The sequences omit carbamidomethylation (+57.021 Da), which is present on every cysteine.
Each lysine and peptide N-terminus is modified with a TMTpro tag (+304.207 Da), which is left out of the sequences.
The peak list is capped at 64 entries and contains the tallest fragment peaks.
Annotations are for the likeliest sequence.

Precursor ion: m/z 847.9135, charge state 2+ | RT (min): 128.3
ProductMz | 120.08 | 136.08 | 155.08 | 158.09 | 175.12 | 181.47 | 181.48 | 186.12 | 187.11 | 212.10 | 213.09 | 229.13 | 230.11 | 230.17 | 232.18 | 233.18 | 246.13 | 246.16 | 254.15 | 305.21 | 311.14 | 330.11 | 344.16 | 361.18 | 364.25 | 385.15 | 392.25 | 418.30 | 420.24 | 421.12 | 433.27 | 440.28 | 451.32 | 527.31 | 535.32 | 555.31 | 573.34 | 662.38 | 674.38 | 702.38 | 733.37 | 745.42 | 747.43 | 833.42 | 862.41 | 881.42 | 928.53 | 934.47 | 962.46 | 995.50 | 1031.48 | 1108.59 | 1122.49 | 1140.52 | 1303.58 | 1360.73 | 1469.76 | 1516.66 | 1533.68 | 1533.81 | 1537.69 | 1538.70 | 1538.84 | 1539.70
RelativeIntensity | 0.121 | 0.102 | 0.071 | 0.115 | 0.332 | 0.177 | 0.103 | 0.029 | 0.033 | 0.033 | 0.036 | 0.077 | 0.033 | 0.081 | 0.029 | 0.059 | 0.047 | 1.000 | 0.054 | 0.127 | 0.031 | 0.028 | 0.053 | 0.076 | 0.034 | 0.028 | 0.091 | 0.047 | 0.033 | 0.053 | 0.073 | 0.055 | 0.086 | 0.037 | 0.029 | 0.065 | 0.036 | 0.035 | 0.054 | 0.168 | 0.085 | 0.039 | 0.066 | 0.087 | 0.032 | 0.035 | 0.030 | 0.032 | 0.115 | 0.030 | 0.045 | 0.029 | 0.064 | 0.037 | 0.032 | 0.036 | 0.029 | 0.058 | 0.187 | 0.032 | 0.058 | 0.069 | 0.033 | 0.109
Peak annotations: 175.12 y1 | 246.16 y2 | 361.18 y3 | 573.34 y5 | 733.37 y6 | 862.41 y7 | 1140.52 y9 | 1303.58 y10 | 392.25 b1 | 555.31 b2 | 702.38 b3 | 833.42 b4 | 962.46 b5 | 1122.49 b6 | 158.09 y1-NH3 | 229.13 y2-NH3 | 344.16 y3-NH3 | 364.25 a1 | 527.31 a2 | 674.38 a3 | 934.47 a5 | 311.14 int. YF | 421.12 int. MEC | 120.08 immonium F | 136.08 immonium Y | 305.21 intact tag
Top hit: SYFMECLVDAR
Probability correct: 99%
Mods: only the fixed ones; Error: -0.2 ppm

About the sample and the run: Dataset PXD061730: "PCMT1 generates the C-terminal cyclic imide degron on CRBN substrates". Organisms in this study: Homo sapiens and Mus musculus. Recorded for this sample: run type: fraction series; material: hippocampus; tmt channels: wild type and Crbn knockout mice (4 each); fraction: 14. The digestion used trypsin. Acquisition details: instrument Orbitrap Eclipse, fragmentation HCD.